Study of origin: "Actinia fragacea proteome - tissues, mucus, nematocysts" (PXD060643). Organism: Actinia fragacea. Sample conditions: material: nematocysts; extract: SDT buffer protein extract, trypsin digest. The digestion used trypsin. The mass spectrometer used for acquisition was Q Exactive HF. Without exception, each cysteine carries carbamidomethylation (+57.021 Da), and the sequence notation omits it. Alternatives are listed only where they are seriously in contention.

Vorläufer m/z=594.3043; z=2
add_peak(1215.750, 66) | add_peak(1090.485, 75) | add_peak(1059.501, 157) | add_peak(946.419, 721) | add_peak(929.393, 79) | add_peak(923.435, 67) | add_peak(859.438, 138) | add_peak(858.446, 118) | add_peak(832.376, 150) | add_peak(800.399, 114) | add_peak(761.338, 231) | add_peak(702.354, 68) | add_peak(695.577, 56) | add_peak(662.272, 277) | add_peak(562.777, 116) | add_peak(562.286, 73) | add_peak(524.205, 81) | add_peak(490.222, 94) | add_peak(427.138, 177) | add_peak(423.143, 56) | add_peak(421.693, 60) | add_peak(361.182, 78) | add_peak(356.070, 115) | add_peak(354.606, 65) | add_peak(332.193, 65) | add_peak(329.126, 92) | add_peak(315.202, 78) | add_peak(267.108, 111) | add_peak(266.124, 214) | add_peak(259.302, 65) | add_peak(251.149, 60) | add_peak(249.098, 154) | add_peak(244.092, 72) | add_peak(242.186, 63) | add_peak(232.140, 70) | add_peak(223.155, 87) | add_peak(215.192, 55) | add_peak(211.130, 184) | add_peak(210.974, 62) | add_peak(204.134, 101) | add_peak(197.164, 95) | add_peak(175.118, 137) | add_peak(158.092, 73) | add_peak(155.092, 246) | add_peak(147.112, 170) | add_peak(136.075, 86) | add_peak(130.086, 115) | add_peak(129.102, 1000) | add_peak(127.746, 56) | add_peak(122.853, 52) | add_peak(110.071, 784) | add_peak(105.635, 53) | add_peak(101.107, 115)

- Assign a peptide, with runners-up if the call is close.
    KINAVGDEEGR 0.99

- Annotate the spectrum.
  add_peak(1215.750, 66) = ? | add_peak(1090.485, 75) = ? | add_peak(1059.501, 157) = y10 | add_peak(946.419, 721) = y9 | add_peak(929.393, 79) = y9-NH3 | add_peak(923.435, 67) = ? | add_peak(859.438, 138) = ? | add_peak(858.446, 118) = ? | add_peak(832.376, 150) = y8 | add_peak(800.399, 114) = ? | add_peak(761.338, 231) = y7 | add_peak(702.354, 68) = ? | add_peak(695.577, 56) = ? | add_peak(662.272, 277) = y6 | add_peak(562.777, 116) = ? | add_peak(562.286, 73) = ? | add_peak(524.205, 81) = ? | add_peak(490.222, 94) = y4 | add_peak(427.138, 177) = ? | add_peak(423.143, 56) = ? | add_peak(421.693, 60) = ? | add_peak(361.182, 78) = y3 | add_peak(356.070, 115) = ? | add_peak(354.606, 65) = ? | add_peak(332.193, 65) = ? | add_peak(329.126, 92) = ? | add_peak(315.202, 78) = ? | add_peak(267.108, 111) = ? | add_peak(266.124, 214) = ? | add_peak(259.302, 65) = ? | add_peak(251.149, 60) = ? | add_peak(249.098, 154) = ? | add_peak(244.092, 72) = ? | add_peak(242.186, 63) = b2 | add_peak(232.140, 70) = y2 | add_peak(223.155, 87) = ? | add_peak(215.192, 55) = ? | add_peak(211.130, 184) = ? | add_peak(210.974, 62) = ? | add_peak(204.134, 101) = ? | add_peak(197.164, 95) = ? | add_peak(175.118, 137) = y1 | add_peak(158.092, 73) = y1-NH3 | add_peak(155.092, 246) = ? | add_peak(147.112, 170) = ? | add_peak(136.075, 86) = ? | add_peak(130.086, 115) = ? | add_peak(129.102, 1000) = ? | add_peak(127.746, 56) = ? | add_peak(122.853, 52) = ? | add_peak(110.071, 784) = ? | add_peak(105.635, 53) = ? | add_peak(101.107, 115) = a1